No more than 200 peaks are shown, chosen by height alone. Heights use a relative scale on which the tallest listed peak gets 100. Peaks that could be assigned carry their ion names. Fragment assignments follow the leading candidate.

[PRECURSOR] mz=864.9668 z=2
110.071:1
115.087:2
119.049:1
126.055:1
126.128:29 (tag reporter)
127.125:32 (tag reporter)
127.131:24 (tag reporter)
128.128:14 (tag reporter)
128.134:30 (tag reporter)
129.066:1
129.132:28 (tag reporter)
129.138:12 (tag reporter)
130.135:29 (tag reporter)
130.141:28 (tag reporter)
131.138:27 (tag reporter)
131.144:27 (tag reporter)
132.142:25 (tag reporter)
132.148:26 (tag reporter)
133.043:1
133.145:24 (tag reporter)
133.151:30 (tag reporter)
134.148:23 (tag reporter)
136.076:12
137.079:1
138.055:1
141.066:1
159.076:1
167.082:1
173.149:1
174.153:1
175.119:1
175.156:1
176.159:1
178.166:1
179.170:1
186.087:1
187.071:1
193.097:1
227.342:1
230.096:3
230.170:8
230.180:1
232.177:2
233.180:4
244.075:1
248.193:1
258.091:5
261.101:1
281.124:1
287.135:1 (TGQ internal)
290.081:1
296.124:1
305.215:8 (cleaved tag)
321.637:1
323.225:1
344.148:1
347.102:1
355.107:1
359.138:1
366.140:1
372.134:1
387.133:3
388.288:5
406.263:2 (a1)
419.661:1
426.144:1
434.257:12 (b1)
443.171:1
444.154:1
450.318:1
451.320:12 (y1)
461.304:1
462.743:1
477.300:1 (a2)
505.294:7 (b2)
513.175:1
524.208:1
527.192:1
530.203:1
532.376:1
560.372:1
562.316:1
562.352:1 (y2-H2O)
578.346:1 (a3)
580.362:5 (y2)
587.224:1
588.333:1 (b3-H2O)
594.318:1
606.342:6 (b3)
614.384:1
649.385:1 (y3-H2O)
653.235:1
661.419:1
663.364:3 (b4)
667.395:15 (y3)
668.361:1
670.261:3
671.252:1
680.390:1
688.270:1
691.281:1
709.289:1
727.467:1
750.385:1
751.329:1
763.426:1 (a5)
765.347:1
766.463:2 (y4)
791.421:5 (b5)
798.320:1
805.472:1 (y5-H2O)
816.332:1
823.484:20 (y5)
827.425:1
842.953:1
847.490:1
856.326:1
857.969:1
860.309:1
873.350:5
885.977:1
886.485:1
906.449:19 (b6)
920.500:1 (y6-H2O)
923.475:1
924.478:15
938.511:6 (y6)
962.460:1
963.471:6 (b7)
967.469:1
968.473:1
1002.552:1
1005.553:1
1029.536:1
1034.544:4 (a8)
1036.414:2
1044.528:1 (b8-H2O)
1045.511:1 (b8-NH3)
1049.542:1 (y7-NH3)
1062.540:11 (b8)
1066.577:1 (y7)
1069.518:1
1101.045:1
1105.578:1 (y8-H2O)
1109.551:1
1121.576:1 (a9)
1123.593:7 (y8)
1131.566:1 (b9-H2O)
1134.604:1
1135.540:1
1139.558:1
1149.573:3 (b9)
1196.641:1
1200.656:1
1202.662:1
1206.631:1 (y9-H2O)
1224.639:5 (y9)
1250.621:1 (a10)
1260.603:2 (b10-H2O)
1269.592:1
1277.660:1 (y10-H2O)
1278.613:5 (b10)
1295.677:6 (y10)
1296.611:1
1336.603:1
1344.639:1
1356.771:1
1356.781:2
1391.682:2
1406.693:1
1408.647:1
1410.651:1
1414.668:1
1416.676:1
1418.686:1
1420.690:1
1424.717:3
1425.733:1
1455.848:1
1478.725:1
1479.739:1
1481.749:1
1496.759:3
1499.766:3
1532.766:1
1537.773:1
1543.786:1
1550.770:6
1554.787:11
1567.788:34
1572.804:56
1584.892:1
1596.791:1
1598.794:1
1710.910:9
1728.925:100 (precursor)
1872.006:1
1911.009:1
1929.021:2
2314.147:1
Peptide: [TMTpro]-EATGQDGVSEK[TMTpro] (99%)
Monoisotopic mass: 1727.9187 Da
Error: +0.2 ppm
Share of listed intensity explained: 72%
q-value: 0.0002
Observed mass: 1727.919 Da
Order not shown by the fragments: none

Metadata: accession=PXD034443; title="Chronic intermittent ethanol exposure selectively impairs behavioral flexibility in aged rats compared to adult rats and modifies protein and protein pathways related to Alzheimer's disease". Sampled organism(s): Rattus norvegicus. Sample details: material: hippocampus; time: young adult (8 weeks old at start); tmt mix: ethanol gavage and water gavage rats; fraction: 12. Proteins were cut into peptides with trypsin. Spectra from Q Exactive HF.